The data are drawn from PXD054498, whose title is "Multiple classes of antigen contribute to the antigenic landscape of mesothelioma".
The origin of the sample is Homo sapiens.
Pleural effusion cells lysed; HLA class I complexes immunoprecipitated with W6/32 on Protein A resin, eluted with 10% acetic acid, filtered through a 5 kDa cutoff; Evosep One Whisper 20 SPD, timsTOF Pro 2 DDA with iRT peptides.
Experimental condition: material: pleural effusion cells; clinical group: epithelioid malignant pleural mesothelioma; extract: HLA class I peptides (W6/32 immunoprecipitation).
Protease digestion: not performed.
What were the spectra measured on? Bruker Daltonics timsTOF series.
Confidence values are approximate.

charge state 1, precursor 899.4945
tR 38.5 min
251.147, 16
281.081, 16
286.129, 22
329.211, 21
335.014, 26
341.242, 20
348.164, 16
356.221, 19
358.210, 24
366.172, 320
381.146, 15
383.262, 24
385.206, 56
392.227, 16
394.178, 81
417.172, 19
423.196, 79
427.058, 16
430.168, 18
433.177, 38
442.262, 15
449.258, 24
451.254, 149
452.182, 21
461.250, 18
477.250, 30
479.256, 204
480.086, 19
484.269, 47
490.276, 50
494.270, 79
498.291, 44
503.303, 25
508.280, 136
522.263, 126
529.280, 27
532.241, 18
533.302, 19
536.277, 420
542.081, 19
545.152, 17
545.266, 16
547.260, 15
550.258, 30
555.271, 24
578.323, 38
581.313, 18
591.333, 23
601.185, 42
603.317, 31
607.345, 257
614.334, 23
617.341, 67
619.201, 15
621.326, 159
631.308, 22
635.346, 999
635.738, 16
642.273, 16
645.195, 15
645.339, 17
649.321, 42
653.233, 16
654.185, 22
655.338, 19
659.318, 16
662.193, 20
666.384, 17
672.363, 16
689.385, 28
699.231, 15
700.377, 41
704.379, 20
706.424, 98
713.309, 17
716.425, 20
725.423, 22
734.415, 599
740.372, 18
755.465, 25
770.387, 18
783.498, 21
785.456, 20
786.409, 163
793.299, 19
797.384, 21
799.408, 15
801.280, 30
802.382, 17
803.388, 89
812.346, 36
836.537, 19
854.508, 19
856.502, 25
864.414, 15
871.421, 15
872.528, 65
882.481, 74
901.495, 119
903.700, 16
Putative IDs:
1. IHDLGVVF, 99%
PTMs: none | Share of listed intensity explained: 56% | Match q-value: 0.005 | Protein match: Tensin-1 (TNS1, Q9HBL0) | Location: 398-405 | Precursor neutral mass: 898.487 Da
Matched peaks:
y7	786.409
b2	251.147
b3	366.172
b4	479.256
b5	536.277
b6	635.346
b7	734.415
b4-18	461.250
b6-18	617.341
a5	508.280
a6	607.345
a7	706.424
internal DLGV	385.206
internal HDLG	423.196